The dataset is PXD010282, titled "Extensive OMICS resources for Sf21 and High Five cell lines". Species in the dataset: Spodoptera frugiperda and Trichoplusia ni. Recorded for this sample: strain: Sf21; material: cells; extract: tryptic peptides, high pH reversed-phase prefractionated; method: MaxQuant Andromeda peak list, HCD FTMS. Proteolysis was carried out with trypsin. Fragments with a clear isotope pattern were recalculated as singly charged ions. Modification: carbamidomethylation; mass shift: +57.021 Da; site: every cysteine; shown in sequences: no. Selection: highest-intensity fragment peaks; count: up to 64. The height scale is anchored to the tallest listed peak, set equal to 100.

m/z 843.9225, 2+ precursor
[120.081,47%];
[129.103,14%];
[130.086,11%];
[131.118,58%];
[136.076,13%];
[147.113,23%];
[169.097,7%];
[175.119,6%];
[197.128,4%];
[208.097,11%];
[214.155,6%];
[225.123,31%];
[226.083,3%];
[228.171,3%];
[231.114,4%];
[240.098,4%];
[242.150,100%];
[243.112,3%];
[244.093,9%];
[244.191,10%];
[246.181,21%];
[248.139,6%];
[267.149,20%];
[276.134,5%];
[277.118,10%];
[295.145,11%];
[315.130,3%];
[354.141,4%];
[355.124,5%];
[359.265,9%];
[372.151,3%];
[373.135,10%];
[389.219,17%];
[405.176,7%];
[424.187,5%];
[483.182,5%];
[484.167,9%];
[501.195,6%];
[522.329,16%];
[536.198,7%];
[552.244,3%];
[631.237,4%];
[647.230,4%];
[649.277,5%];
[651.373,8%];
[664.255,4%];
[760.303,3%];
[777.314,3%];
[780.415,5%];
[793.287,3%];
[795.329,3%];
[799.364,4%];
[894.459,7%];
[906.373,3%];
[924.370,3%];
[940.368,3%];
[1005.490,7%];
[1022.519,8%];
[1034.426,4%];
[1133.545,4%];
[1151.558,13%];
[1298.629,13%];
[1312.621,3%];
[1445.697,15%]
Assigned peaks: 120.08 (Imm-F), 129.10 (y1-H2O), 130.09 (y1-NH3), 136.08 (Imm-Y), 147.11 (y1), 214.16 (a2), 225.12 (b2-NH3), 226.08 (internal NE-H2O), 228.17 (y2-H2O), 242.15 (b2), 244.09 (internal NE), 246.18 (y2), 248.14 (internal QF-CO), 267.15 (internal FF-CO), 276.13 (internal QF), 277.12 (internal FE), 295.15 (internal FF), 354.14 (internal EQN-H2O), 355.12 (internal NEE-H2O), 359.27 (y3), 372.15 (internal EQN), 373.14 (internal NEE), 389.22 (b3), 405.18 (internal FEQ), 424.19 (internal FFE), 501.20 (internal EQNE), 522.33 (y4), 536.20 (internal NEEY), 552.24 (internal QFFE), 651.37 (y5), 780.42 (y6), 894.46 (y7), 1005.49 (y8-NH3), 1022.52 (y8), 1133.55 (y9-H2O), 1151.56 (y9), 1298.63 (y10), 1445.70 (y11)
Putative IDs: {"LQFFEQNEEYIVK": "99%"}
Mods: none | Precursor error: +0.2 ppm | Intensity explained: 74% | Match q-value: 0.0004 | Order not fixed by the main ion series: L1-Q2